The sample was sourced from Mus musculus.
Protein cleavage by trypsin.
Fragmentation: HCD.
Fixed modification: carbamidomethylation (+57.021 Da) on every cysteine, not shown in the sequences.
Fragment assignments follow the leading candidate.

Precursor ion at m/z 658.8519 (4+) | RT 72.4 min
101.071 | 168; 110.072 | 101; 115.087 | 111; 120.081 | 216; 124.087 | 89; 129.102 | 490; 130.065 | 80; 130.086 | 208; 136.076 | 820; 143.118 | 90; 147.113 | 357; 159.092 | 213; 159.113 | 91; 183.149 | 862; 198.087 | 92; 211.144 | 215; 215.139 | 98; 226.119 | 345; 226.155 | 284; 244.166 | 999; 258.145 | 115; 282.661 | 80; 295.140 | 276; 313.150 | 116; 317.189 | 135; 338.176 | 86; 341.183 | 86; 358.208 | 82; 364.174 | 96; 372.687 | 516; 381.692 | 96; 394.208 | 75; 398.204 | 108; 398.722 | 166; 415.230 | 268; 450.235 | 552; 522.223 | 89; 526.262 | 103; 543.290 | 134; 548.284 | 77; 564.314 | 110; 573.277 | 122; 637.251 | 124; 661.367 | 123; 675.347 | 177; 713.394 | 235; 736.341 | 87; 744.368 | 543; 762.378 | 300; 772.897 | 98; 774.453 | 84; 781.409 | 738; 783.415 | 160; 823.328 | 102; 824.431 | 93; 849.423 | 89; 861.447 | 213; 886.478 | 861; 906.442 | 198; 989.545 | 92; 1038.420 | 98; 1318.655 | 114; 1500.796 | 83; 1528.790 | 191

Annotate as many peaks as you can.
147.11 (y1 +K) | 244.17 (y2 +P) | 358.21 (y3 +N) | 415.23 (y4 +G) | 543.29 (y5 +Q) | 713.39 (y7 +GL) | 989.55 (y9 +YI) | 781.41 (y14++) | 886.48 (y16++ +PI) | 450.24 (b4) | 675.35 (b6 +PQ) | 338.18 (b6++) | 762.38 (b7 +S) | 381.69 (b7++) | 861.45 (b8 +V) | 129.10 (y1-H2O) | 130.09 (y1-NH3) | 226.16 (y2-H2O) | 341.18 (y3-NH3) | 398.20 (y4-NH3) | 526.26 (y5-NH3) | 772.90 (y14-NH3++) | 744.37 (b7-H2O) | 372.69 (b7-H2O++) | 183.15 (int(PI-CO)) | 211.14 (int(PI)) | 226.12 (int(PQ)) | 295.14 (int(PQS-H2O)) | 313.15 (int(PQS)) | 573.28 (int(PFRGD)) | 736.34 (int(PFRGDY)) | 101.07 (Q immonium) | 120.08 (F immonium) | 136.08 (Y immonium)

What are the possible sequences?
#1 KASYPQSVPIPFRGDYIGLQGNPK | secure, 99%

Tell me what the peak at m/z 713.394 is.
Assignment for m/z 713.394: y7, i.e. the last 7 residues (GLQGNPK), charge 1+.

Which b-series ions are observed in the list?
b4, b6, b7 and b8.